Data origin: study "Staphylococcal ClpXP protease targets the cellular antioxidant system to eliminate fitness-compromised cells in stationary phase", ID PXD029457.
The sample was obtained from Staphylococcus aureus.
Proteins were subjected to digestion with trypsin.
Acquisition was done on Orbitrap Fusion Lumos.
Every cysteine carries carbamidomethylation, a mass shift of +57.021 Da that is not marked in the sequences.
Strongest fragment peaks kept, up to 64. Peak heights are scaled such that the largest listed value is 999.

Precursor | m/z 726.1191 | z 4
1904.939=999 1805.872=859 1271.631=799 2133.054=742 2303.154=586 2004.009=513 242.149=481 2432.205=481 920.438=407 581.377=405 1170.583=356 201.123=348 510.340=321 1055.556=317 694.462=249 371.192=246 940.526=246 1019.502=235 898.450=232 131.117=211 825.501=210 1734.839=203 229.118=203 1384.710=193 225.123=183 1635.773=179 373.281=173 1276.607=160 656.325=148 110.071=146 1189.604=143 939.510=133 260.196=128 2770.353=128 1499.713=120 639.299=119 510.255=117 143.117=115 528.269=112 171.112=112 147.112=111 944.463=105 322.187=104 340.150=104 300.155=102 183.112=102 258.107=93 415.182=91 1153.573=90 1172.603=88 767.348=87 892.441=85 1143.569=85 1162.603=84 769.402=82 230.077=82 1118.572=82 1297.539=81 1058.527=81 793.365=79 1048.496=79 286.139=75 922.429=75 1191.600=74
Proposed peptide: IQEVEGLEVVAVNDLTDDDMLAHLLK with a sodium ion in place of a proton (+21.982 Da); the site is not settled, probability 0.90
Precursor neutral mass: 2900.447 Da
Annotation: y1 at 147.112, y2 at 260.196, y3 at 373.281, y4 at 510.340, y5 at 581.377, y6 at 694.462, y7 at 825.501, y8 at 940.526, y9 at 1055.556, y10 at 1170.583, y11 at 1271.631, y12 at 1384.710, y16^2+ at 892.441, y19 at 2133.054, y21 at 2303.154, y22 at 2432.205, b2 at 242.149, b3 at 371.192, b6 at 656.325, b7 at 769.402, b8 at 920.438, b9 at 1019.502, b10 at 1118.572, b11 at 1189.604, y21-NH3^2+ at 1143.569, y25-H2O at 2770.353, b2-NH3 at 225.123, b6-NH3 at 639.299, internal-GL-CO at 143.117, internal-GL at 171.112, internal-EV-CO at 201.123, internal-EV at 229.118, internal-ND at 230.077, internal-QE at 258.107, internal-VEG at 286.139, internal-EGL at 300.155, internal-LAH at 322.187, internal-EVEG at 415.182, imm. H at 110.071